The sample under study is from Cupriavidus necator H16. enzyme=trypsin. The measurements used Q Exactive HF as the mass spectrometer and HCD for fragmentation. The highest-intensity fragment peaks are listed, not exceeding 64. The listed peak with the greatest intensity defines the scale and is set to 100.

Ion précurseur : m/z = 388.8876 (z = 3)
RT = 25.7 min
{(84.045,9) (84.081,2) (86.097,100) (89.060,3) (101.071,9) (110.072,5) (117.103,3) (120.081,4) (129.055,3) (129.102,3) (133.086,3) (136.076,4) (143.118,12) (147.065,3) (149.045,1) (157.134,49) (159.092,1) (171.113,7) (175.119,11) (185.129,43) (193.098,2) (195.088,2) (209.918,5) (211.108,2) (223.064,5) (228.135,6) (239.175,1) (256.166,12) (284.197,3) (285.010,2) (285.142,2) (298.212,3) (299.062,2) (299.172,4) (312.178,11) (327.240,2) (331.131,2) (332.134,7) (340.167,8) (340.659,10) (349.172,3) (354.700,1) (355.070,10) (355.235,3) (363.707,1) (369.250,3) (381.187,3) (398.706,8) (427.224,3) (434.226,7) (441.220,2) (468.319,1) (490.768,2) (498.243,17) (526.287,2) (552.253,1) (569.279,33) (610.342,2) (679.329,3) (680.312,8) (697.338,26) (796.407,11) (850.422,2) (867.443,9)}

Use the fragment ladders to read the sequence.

A neutral mass of 1163.641 Da follows from the precursor at m/z 388.8876 with charge 3+.

y series, C-terminal residue first, counted from water plus a proton (19.018):
y1 175.119: +156.101 = R
y2 312.178: +137.059 = H
y3 441.220: +129.042 = E
y4 498.243: +57.023 = G
y5 569.279: +71.036 = A
y6 697.338: +128.059 = Q
y7 796.407: +99.069 = V
y8 867.443: +71.036 = A
From the last y ion to the intact peptide (MH+): 297.21 = residues not identified by this step

In the b series, reading runs from the N-terminus and begins at a proton (1.007):
b2 185.129: +184.122 = a mass that would fit A + L/I
b3 298.212: +113.083 = L/I
b4 369.250: +71.038 = A
b5 468.319: +99.069 = V

That gives {184.122}LAVQAGEHR; these steps do not settle the rest. Mass does not tell L from I, so L stands for either.

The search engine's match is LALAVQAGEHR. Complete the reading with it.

Gap 184.122 -> LA (184.121)
Calculated mass 1163.641 Da; observed 1163.641 Da.

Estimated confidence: 0.99
Peak labels: y1 (175.119) | y2 (312.178) | y3 (441.220) | y4 (498.243) | y5 (569.279) | y5++ (285.142) | y6 (697.338) | y6++ (349.172) | y7 (796.407) | y7++ (398.706) | y8 (867.443) | y8++ (434.226) | y9++ (490.768) | y10++ (526.287) | b2 (185.129) | b3 (298.212) | b4 (369.250) | b5 (468.319) | y5-NH3 (552.253) | y6-H2O (679.329) | y6-NH3 (680.312) | y6-H2O++ (340.167) | y6-NH3++ (340.659) | y8-NH3 (850.422) | a2 (157.134) | internal AV-CO (143.118) | internal AV (171.113) | internal VQ (228.135) | internal ALA (256.166) | internal LAV (284.197) | internal AVQ (299.172) | internal ALAV (355.235) | E-H2O immonium (84.045) | L/I immonium (86.097) | Q immonium (101.071) | H immonium (110.072)